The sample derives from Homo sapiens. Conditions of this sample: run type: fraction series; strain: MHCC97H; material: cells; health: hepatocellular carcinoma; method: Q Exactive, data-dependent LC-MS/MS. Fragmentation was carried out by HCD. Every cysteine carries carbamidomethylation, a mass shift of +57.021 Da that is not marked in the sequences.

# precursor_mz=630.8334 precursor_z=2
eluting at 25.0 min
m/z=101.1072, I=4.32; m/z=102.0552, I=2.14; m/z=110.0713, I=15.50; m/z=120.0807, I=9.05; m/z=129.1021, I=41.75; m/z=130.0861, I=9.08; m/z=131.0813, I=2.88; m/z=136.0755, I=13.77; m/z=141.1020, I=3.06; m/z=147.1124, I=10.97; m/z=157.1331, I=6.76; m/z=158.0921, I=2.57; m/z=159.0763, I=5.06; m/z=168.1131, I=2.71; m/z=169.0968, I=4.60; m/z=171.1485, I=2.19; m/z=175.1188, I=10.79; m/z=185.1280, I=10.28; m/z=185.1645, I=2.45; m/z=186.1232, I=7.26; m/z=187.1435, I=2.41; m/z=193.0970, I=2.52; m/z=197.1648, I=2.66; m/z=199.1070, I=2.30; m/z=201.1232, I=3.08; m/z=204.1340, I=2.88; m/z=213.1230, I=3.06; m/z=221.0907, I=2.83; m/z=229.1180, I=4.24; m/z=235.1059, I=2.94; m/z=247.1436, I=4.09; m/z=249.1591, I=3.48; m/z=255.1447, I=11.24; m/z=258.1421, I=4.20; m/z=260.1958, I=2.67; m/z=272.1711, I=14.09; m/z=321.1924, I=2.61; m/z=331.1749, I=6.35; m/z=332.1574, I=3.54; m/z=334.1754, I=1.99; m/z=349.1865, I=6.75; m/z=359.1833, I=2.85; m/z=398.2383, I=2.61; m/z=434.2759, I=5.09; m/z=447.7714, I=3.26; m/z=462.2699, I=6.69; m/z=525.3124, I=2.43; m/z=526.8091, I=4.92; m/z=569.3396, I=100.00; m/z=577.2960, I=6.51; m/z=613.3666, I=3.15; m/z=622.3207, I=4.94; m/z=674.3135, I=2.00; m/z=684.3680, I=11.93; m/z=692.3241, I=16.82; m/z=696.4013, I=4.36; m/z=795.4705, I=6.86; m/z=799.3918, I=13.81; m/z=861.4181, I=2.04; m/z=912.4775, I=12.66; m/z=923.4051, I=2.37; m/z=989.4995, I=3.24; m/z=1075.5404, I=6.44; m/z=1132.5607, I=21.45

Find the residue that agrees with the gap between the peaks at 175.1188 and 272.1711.
The residue mass of proline (P) is 97.0528, which matches the gap of 97.0523.

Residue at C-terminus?
R, that is, arginine.

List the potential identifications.
KGYLDDPTVPR
Certainty: near certain, 99%

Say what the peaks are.
- 175.1188: y1
- 272.1711: y2
- 569.3396: y5
- 684.3680: y6
- 799.3918: y7
- 912.4775: y8
- 1075.5404: y9
- 1132.5607: y10
- 186.1232: b2
- 349.1865: b3
- 462.2699: b4
- 577.2960: b5
- 692.3241: b6
- 989.4995: b9
- 158.0921: y1-NH3
- 255.1447: y2-NH3
- 334.1754: y6-NH3 2+
- 168.1131: b2-H2O
- 169.0968: b2-NH3
- 331.1749: b3-H2O
- 332.1574: b3-NH3
- 674.3135: b6-H2O
- 101.1072: a1
- 321.1924: a3
- 434.2759: a4
- 622.3207: parent-NH3 2+
- 193.0970: internal-GY-CO
- 199.1070: internal-PT
- 201.1232: internal-TV
- 221.0907: internal-GY
- 229.1180: internal-LD
- 136.0755: Y immonium

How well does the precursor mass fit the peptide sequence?
Compared with the calculated m/z (630.8328), the error amounts to +1.0 ppm.

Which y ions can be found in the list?
y1, y2, y5, y6, y7, y8, y9 and y10.

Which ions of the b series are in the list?
b2, b3, b4, b5, b6 and b9.